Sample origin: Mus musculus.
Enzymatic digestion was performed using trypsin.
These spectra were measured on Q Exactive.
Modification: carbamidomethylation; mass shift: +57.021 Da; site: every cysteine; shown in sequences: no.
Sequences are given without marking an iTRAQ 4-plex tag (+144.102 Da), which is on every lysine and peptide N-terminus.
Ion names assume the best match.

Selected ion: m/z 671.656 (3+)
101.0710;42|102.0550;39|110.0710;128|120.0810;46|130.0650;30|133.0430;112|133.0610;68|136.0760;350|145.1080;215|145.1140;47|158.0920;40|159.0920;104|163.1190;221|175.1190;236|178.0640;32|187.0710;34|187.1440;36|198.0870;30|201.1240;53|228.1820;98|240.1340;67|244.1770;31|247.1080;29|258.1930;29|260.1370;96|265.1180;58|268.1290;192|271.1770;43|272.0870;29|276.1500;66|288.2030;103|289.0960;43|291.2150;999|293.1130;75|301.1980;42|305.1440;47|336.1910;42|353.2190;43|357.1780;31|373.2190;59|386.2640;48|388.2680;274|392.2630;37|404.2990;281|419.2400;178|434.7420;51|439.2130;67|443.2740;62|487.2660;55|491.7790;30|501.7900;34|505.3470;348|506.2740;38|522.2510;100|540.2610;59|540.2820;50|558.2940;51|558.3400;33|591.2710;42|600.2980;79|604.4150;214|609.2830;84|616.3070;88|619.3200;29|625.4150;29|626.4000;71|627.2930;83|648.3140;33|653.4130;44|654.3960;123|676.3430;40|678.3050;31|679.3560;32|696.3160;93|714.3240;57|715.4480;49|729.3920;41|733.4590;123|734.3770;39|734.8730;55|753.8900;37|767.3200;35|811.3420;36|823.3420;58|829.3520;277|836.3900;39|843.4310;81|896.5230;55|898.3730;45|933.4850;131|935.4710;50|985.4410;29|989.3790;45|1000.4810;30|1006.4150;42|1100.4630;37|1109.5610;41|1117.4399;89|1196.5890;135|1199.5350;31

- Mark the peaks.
  101.0710 = imm. Q; 102.0550 = imm. E; 133.0430 = imm. C(cam); 136.0760 = imm. Y; 145.1080 = tag ion; 201.1240 = internal VT; 247.1080 = internal YT-H2O; 265.1180 = internal YT; 276.1500 = b1; 289.0960 = internal CQ; 291.2150 = y1; 293.1130 = internal YE; 404.2990 = y2; 439.2130 = b2; 505.3470 = y3; 522.2510 = b3-H2O; 540.2610 = b3; 604.4150 = y4; 609.2830 = b4-H2O; 627.2930 = b4; 696.3160 = b5-H2O; 714.3240 = b5; 715.4480 = y5-H2O; 733.4590 = y5; 811.3420 = b6-H2O; 829.3520 = b6; 896.5230 = y6; 989.3790 = b7; 1117.4399 = b8

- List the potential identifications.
  1. MYTSSDCQYEVTIK [99%]

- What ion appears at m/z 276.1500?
  The ion observed at m/z 276.1500 is b1. It represents the first residue (M), charge 1+.

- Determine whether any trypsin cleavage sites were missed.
  Zero.

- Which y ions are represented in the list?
  y1, y2, y3, y4, y5 and y6.